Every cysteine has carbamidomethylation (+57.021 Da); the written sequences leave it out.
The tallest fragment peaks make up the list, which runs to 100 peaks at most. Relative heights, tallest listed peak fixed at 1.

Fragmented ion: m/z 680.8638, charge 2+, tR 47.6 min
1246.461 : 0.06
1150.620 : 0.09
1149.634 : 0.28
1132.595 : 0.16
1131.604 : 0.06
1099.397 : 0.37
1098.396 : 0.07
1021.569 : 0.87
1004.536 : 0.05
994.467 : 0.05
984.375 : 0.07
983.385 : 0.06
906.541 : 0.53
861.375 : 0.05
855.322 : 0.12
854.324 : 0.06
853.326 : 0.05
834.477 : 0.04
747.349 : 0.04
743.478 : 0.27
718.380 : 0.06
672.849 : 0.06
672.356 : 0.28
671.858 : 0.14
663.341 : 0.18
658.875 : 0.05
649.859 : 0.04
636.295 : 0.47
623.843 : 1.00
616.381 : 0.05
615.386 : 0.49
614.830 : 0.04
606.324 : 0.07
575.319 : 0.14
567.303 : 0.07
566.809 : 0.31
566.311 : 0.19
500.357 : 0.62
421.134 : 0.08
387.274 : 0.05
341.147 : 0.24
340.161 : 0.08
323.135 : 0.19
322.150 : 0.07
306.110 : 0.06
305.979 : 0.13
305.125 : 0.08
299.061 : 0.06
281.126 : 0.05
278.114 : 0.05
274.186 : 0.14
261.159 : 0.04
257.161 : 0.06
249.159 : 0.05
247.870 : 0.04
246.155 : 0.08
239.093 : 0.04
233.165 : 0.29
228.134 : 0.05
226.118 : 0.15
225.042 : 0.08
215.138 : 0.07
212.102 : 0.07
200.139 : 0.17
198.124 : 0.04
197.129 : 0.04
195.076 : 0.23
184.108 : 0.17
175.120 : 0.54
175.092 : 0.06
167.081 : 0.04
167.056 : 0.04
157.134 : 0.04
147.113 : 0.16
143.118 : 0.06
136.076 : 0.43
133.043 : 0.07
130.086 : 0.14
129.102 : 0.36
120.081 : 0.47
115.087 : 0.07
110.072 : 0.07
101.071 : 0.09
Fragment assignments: 623.843 [y10²⁺]; 1021.569 [y8]; 500.357 [y4]; 175.120 [y1]; 906.541 [y7]; 615.386 [y5]; 136.076 [immonium Y]; 566.809 [y9-NH3²⁺]; 1149.634 [y9]; 672.356 [prec-NH3²⁺]; 743.478 [y6]; 341.147 [int(PQD)]; 195.076 [b2-NH3]; 323.135 [b3-NH3]; 566.311 [y9-H2O²⁺]; 184.108 [a2]; 1132.595 [y9-NH3]; 226.118 [int(PQ)]; 274.186 [y2]; 575.319 [y9²⁺]; 671.858 [prec-H2O²⁺]; 101.071 [immonium Q]; 340.161 [b3]; 212.102 [b2]; 322.150 [b3-H2O]; 257.161 [y2-NH3]; 1131.604 [y9-H2O]; 387.274 [y3]; 1004.536 [y8-NH3]; 861.375 [b7]; 198.124 [int(PQ-CO)]; 614.830 [y10-H2O²⁺]
Candidates, best first: {"NPQDYKDLIVR": "99%"}
Modified residues: none; Share of listed intensity explained: 61%; Bonds covered: 10 of 10; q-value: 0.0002; Order not shown by the fragments: none

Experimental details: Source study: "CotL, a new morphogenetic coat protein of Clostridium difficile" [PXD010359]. Source species: Clostridioides difficile 630. Sample details: strain: 630; material: spores; extract: total spore proteins, urea 8 M. Proteins were digested with trypsin. Instrument = Q Exactive HF; fragmentation = HCD.